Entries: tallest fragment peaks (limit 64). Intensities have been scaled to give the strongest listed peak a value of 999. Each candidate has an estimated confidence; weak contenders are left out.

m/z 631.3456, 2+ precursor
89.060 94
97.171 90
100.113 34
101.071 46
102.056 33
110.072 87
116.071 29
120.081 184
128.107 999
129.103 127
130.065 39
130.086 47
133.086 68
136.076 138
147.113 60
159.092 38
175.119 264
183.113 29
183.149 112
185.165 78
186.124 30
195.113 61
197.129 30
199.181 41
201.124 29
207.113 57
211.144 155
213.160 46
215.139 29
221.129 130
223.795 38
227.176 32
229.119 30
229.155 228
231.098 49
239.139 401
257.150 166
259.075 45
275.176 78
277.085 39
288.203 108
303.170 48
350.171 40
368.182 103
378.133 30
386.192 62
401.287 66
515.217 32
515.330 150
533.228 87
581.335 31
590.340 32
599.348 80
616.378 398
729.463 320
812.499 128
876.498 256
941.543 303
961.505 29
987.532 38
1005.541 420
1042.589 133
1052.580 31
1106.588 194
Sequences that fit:
1. (ac)-ITEM(ox)LTNLLR (prob. 80%)
Precursor neutral mass: 1260.677 Da
Matched peaks:
a1: 128.11
y8: 1005.54
b2-H2O: 239.14
y5: 616.38
y6: 729.46
y8-CH4SO: 941.54
y1: 175.12
y7: 876.50
a2: 229.16
y9: 1106.59
b2: 257.15
y4: 515.33
y9-CH4SO: 1042.59
y7-CH4SO: 812.50
y2: 288.20
b3-H2O: 368.18
b4: 533.23
y5-NH3: 599.35
y3: 401.29
b3: 386.19
int(TE): 231.10
int(EM(ox)-H2O): 259.08
int(LL-CO): 199.18
int(EM(ox)): 277.09
y8-H2O: 987.53
E immonium: 102.06
b4-H2O: 515.22
int(LL): 227.18
int(TEM(ox)): 378.13
int(LT-H2O): 197.13
int(LT): 215.14

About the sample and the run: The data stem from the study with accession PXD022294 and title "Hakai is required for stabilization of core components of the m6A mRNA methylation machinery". The sample material stems from Drosophila melanogaster. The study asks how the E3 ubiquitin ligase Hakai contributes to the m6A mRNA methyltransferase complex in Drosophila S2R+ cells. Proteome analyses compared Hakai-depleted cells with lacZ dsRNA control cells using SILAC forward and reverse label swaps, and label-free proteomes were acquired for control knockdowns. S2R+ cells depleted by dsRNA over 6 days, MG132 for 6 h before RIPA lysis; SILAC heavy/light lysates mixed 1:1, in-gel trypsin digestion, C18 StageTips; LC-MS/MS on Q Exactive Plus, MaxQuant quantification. Recorded for this sample: strain: S2R+; material: cells; genotype: control knockdown (lacZ dsRNA). The proteins had been digested by trypsin. Acquisition details: instrument Q Exactive Plus, fragmentation HCD.